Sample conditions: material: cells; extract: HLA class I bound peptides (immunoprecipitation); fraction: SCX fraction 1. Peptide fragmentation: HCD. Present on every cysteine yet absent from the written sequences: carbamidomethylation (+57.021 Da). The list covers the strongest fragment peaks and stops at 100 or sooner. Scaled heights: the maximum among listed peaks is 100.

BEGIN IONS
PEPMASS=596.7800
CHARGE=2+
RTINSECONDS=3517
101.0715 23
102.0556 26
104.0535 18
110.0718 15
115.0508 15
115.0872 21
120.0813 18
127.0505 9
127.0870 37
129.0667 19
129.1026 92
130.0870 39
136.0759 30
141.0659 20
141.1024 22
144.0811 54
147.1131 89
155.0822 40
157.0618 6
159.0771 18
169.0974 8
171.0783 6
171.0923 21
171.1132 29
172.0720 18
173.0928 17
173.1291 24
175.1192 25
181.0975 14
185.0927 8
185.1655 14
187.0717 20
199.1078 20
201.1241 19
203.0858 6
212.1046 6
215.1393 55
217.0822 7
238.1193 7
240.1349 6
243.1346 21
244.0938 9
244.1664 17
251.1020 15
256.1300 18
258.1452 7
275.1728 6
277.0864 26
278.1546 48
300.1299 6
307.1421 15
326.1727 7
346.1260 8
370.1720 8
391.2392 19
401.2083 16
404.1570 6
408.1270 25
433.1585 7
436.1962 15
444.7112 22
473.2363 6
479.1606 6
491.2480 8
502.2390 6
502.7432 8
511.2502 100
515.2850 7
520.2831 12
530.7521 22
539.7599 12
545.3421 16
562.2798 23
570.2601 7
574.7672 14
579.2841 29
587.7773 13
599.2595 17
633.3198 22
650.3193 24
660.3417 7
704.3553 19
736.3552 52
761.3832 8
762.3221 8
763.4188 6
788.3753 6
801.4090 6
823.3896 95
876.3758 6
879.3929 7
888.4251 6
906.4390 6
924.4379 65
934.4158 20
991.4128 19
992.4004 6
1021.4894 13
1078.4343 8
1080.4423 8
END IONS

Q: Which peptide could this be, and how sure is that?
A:
#1 GGGPTSSEQ[+0.9840]IMK - 99%

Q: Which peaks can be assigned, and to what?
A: 102.0556 [immonium E]; 104.0535 [immonium M]; 115.0508 [b2+]; 129.1026 [y1-H2O+]; 130.0870 [y1-NH3+]; 147.1131 [y1+]; 172.0720 [b3+]; 212.1046 [internal GGP]; 238.1193 [internal GPT-H2O]; 256.1300 [internal GPT]; 278.1546 [y2+]; 346.1260 [internal SEQ[+0.9840]]; 370.1720 [b5+]; 391.2392 [y3+]; 433.1585 [internal SSEQ[+0.9840]]; 502.2390 [y9-H2O++]; 511.2502 [y9++]; 520.2831 [y4+]; 530.7521 [y10-H2O++]; 539.7599 [y10++]; 587.7773 [p-H2O++]; 736.3552 [y6+]; 823.3896 [y7+]; 924.4379 [y8+]; 1021.4894 [y9+]